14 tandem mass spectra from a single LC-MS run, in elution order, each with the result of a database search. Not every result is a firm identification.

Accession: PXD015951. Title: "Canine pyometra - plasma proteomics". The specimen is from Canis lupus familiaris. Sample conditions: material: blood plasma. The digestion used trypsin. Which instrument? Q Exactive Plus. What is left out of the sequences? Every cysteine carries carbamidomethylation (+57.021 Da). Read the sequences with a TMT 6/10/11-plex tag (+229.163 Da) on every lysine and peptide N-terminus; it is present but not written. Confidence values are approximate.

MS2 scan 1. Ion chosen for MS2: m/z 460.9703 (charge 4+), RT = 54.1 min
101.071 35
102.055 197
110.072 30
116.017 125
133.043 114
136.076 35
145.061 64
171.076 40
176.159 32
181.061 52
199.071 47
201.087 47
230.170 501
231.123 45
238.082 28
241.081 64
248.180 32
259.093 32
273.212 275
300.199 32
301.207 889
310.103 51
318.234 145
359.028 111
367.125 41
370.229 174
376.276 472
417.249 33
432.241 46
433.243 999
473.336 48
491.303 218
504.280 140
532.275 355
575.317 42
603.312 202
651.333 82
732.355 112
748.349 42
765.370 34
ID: ACAAEESGANCDK (confident)
Mods: only the fixed ones
Mass error: +1.3 ppm
Protein: Albumin (ALB, P49822)
Residues: 76-88
Peak annotations:
  102.055 Imm-E
  133.043 Imm-C(cam)
  145.061 int SG
  201.087 int AE
  230.170 intact tag
  241.081 int EE-H2O
  259.093 int EE
  273.212 a1
  301.207 b1
  376.276 y1
  433.243 a2
  491.303 y2
  504.280 a3
  532.275 b3
  575.317 a4
  603.312 b4
  651.333 y3
  732.355 b5
  748.349 y4-NH3
  765.370 y4

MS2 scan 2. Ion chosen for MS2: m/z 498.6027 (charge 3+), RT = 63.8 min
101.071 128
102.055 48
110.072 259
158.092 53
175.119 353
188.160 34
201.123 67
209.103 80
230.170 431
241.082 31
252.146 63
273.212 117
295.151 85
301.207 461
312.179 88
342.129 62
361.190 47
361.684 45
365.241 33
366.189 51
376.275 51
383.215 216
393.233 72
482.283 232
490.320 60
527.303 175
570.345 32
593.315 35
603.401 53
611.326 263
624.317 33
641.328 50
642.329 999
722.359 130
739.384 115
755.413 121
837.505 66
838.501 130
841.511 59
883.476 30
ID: APEDLQEVAHR (confident)
Mods: only the fixed ones
Mass error: +1.7 ppm
Peak annotations:
  101.071 Imm-Q
  102.055 Imm-E
  110.072 Imm-H
  158.092 y1-NH3
  175.119 y1
  209.103 int AH
  230.170 intact tag
  273.212 a1
  295.151 y2-NH3
  301.207 b1
  312.179 y2
  342.129 int PED
  361.190 y6-H2O^2
  361.684 y6-NH3^2
  366.189 y3-NH3
  383.215 y3
  482.283 y4
  527.303 b3
  593.315 y5-H2O
  611.326 y5
  624.317 b4-H2O
  642.329 b4
  722.359 y6-NH3
  739.384 y6
  755.413 b5
  883.476 b6

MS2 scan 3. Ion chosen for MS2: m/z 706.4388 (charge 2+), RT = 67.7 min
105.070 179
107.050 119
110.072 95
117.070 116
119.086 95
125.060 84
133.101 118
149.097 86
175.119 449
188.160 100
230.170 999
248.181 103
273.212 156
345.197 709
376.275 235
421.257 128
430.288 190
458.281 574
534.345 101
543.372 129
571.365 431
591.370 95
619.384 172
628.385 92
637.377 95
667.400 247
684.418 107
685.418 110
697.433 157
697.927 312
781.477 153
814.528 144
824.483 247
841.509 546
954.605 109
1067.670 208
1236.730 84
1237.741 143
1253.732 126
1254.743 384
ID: DLLPPKDR (probable)
Mods: only the fixed ones
Mass error: +2.1 ppm
Peak annotations:
  175.119 y1
  230.170 intact tag
  345.197 b1
  421.257 y5^2
  430.288 a2
  458.281 b2
  534.345 y7^2
  543.372 a3
  571.365 b3
  619.384 b7^2
  667.400 int PPKD
  697.433 prec-H2O^2
  697.927 prec-NH3^2
  824.483 y5-NH3
  841.509 y5
  954.605 y6
  1067.670 y7
  1237.741 b7

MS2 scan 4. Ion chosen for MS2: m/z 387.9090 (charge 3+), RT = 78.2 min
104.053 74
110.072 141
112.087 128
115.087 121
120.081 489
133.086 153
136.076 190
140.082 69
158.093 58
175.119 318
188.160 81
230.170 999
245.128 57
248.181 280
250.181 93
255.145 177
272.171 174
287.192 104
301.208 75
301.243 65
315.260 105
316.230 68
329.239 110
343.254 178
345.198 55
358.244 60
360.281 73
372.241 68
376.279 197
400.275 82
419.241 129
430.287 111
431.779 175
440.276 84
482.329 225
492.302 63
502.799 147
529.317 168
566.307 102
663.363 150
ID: IRPFFPR (confident)
Mods: only the fixed ones
Mass error: +2.6 ppm
Peak annotations:
  112.087 Imm-R-NH3
  120.081 Imm-F
  158.093 y1-NH3
  175.119 y1
  230.170 intact tag
  250.181 b2^2
  255.145 y2-NH3
  272.171 y2
  315.260 a1
  343.254 b1
  372.241 b4^2
  419.241 y3
  482.329 b2-NH3
  566.307 y4
  663.363 y5

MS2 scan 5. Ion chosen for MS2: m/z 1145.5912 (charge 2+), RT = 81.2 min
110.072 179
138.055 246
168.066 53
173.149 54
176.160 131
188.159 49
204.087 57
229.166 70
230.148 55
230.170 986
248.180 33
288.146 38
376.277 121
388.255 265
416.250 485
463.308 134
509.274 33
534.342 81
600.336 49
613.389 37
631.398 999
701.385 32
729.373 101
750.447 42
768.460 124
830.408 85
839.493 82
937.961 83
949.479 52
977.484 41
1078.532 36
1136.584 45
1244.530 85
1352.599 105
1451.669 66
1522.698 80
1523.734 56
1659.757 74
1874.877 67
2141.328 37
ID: WPSETFTCNVAHPASK (confident)
Mods: only the fixed ones
Mass error: +2.6 ppm
Peak annotations:
  110.072 Imm-H
  230.170 intact tag
  376.277 y1
  388.255 a1
  416.250 b1
  463.308 y2
  534.342 y3
  600.336 b3
  613.389 y4-H2O
  631.398 y4
  729.373 b4
  750.447 y5-H2O
  768.460 y5
  830.408 b12^2
  839.493 y6
  937.961 y15^2
  977.484 b6
  1078.532 b7
  1136.584 prec-H2O^2
  1352.599 b9
  1451.669 b10
  1522.698 b11
  1659.757 b12

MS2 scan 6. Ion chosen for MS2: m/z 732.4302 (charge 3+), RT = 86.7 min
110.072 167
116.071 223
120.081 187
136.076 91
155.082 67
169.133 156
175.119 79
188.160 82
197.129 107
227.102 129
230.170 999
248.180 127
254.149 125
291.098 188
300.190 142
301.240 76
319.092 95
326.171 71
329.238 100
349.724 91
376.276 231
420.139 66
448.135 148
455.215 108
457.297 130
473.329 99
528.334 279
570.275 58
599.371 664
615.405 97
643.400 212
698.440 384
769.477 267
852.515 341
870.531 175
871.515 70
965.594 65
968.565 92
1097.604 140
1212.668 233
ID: VQAAVATIPTSKPVEEP (confident)
Mods: only the fixed ones
Mass error: +3.3 ppm
Peak annotations:
  116.071 y1
  169.133 int PV-CO
  197.129 int PV
  227.102 y2-H2O
  230.170 intact tag
  326.171 int PVE
  329.238 b1
  455.215 y4-H2O
  457.297 b2
  528.334 b3
  570.275 y5
  599.371 b4
  643.400 int PTSK
  698.440 b5
  769.477 b6
  852.515 b7-H2O
  870.531 b7
  965.594 b8-H2O
  1097.604 y8-H2O
  1212.668 y9

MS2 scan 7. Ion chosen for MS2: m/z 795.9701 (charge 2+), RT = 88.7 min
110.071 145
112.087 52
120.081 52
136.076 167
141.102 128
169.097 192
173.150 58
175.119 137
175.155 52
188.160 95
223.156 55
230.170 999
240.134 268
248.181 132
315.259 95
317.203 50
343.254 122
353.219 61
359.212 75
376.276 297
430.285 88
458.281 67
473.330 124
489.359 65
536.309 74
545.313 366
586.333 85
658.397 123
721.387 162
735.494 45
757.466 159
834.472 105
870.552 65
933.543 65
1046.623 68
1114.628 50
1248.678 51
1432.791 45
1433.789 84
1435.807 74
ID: LSDIVIGQCK (confident)
Mods: only the fixed ones
Mass error: +2.5 ppm
Peak annotations:
  230.170 intact tag
  315.259 a1
  343.254 b1
  376.276 y1
  430.285 b2
  536.309 y2
  545.313 b3
  658.397 b4
  721.387 y4
  757.466 b5
  834.472 y5
  870.552 b6
  933.543 y6
  1046.623 y7
  1248.678 y9

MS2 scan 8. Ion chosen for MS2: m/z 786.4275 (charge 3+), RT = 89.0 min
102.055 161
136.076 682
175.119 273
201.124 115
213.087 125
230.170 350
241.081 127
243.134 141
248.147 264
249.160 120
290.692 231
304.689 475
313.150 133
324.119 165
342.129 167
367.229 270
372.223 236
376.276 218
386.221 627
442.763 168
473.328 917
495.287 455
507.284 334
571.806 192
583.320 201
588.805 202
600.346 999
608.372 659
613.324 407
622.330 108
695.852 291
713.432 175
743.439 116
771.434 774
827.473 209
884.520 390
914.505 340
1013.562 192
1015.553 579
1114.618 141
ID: HQLYIEETVTSNIPTNLR (confident)
Mods: only the fixed ones
Mass error: +0.7 ppm
Peak annotations:
  102.055 Imm-E
  136.076 Imm-Y
  175.119 y1
  201.124 int TV
  230.170 intact tag
  243.134 int IE
  248.147 b2^2
  304.689 b3^2
  313.150 int PTN
  367.229 b1
  386.221 b4^2
  442.763 b5^2
  495.287 b2
  507.284 b6^2
  571.806 b7^2
  583.320 y5-NH3
  600.346 y5
  608.372 b3
  613.324 b8-H2O^2
  622.330 b8^2
  713.432 y6
  743.439 a4
  771.434 b4
  827.473 y7
  884.520 b5
  914.505 y8
  1013.562 b6
  1015.553 y9
  1114.618 y10

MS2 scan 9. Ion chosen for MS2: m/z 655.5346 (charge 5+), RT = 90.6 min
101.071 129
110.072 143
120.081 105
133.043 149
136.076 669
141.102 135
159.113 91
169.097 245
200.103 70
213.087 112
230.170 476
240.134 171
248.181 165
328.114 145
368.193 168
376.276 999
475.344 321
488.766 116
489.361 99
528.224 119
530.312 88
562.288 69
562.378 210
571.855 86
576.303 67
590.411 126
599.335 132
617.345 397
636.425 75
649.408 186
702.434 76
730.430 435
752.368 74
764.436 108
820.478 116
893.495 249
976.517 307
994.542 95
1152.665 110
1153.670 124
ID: AATGSLYTM[Oxidation]SSQLTLPAAQCPDDSSVK (probable)
Mods: oxidation on M9
Mass error: +1.7 ppm
Peak annotations:
  101.071 Imm-Q
  133.043 Imm-C(cam)
  136.076 Imm-Y
  141.102 int PA-CO
  169.097 int PA
  200.103 int AQ
  213.087 int PD
  230.170 intact tag
  240.134 int PAA
  328.114 int PDD
  368.193 int PAAQ
  376.276 y1
  475.344 y2
  488.766 y7^2
  528.224 int PAAQC
  530.312 b4
  562.378 y3
  599.335 b5-H2O
  617.345 b5
  649.408 y4
  702.434 a6
  730.430 b6
  752.368 y12^2
  764.436 y5
  893.495 b7
  976.517 y7
  994.542 b8

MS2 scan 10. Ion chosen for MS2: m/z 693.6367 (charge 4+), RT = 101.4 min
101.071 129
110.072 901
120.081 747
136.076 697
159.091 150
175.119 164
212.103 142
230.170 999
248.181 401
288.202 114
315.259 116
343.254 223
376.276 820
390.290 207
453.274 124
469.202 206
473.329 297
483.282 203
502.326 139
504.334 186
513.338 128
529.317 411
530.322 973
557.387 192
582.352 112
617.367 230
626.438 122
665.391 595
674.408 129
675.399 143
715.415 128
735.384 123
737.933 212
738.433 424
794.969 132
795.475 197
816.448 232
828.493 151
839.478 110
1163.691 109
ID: AEATLLHVVPQGADMAVSTFQK (probable)
Mods: only the fixed ones
Mass error: +3.0 ppm
Protein: Complement component C8 gamma chain (C8G, A0A8I3RSI3)
Residues: 70-91
Peak annotations:
  101.071 Imm-Q
  110.072 Imm-H
  120.081 Imm-F
  230.170 intact tag
  376.276 y1
  469.202 int PQGAD
  483.282 b7^2
  504.334 y2
  582.352 b9^2
  715.415 b5
  816.448 b14^2
  828.493 b6
  839.478 y5
  1163.691 b9

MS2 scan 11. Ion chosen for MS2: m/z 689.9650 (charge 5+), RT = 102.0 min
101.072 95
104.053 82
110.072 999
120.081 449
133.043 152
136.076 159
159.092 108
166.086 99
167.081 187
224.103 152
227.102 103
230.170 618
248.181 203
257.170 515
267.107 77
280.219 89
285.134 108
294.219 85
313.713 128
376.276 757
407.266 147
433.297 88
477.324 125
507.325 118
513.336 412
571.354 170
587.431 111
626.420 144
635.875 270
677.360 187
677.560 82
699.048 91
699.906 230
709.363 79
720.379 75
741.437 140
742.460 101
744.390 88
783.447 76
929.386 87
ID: KPEVTQEQM[Oxidation]TVFHEALACMDLHK (possible); or KPEVTQEQMTVFHEALACM[Oxidation]DLHK (possible)
Peak annotations, assuming the first:
  101.072 Imm-Q
  104.053 Imm-M
  110.072 Imm-H
  120.081 Imm-F
  133.043 Imm-C(cam)
  227.102 int PE
  230.170 intact tag
  257.170 y2^2
  267.107 int HE
  285.134 int FH
  294.219 b1^2
  313.713 y3^2
  376.276 y1
  407.266 b3^2
  507.325 b5^2
  513.336 y2
  571.354 b6^2
  587.431 b1
  626.420 y3
  635.875 b7^2
  677.360 b13^3
  699.906 b8^2
  720.379 b14^3

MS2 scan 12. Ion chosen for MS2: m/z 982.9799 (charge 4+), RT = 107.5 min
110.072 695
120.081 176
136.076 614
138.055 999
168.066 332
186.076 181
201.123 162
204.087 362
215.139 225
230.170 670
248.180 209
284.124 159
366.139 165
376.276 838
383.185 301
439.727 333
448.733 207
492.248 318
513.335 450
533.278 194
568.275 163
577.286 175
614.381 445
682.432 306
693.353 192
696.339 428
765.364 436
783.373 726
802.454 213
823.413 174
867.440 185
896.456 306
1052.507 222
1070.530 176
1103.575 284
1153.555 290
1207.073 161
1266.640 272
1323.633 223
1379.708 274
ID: DSTYSLSSTLTMSSTEYLSHELYSCEITHK (probable)
Mods: only the fixed ones
Mass error: +2.7 ppm
Peak annotations:
  110.072 Imm-H
  136.076 Imm-Y
  201.123 int SL
  215.139 int TL
  230.170 intact tag
  376.276 y1
  513.335 y2
  533.278 b3
  614.381 y3
  696.339 b4
  765.364 b5-H2O
  783.373 b5
  823.413 y11^2
  896.456 b6
  1052.507 b8-H2O
  1070.530 b8
  1103.575 y7
  1153.555 b9-H2O
  1207.073 y18^2
  1266.640 y8
  1379.708 y9

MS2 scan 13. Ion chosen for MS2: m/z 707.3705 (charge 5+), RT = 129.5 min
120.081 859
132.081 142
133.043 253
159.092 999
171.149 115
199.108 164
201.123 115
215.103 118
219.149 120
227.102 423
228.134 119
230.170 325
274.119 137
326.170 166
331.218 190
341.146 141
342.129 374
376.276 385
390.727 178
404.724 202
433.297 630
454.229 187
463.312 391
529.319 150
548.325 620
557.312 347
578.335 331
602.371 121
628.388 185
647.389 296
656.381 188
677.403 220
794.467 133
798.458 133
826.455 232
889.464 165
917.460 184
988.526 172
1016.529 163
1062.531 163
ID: TPEVTCVVVDLDPEDPEVQISWFVDGK picked at isotope +1 (possible); or TPTVTCVVVDLDPENPEVQISWFVDSK (unlikely)
Peak annotations, assuming the first:
  120.081 Imm-F
  133.043 Imm-C(cam)
  159.092 Imm-W
  199.108 int PE-CO
  201.123 int VT
  215.103 int VD
  227.102 int PE
  228.134 int VQ
  230.170 intact tag
  274.119 int SW
  326.170 int PEV
  331.218 b1
  342.129 int DPE
  376.276 y1
  433.297 y2
  454.229 int PEVQ
  529.319 a3
  548.325 y3
  557.312 b3
  628.388 a4
  647.389 y4
  656.381 b4
  794.467 y5
  889.464 a6
  917.460 b6
  1016.529 b7

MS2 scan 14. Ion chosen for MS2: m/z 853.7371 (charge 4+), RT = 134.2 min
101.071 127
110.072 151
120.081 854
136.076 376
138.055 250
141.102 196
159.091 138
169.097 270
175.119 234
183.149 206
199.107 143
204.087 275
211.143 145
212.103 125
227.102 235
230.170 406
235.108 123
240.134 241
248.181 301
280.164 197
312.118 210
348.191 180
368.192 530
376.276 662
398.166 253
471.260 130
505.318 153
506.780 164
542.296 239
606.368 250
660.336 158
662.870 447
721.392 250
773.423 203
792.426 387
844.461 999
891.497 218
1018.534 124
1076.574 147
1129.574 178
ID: VESDIAPAAQLLIYAILPNGEIVADTEK (probable)
Mods: only the fixed ones
Mass error: +7.0 ppm
Peak annotations:
  101.071 Imm-Q
  136.076 Imm-Y
  230.170 intact tag
  240.134 int APA
  348.191 int IYA
  368.192 int PAAQ
  376.276 y1
  398.166 int PNGE
  505.318 y2
  606.368 y3
  660.336 b4
  721.392 y4
  773.423 b5
  792.426 y5
  844.461 b6
  891.497 y6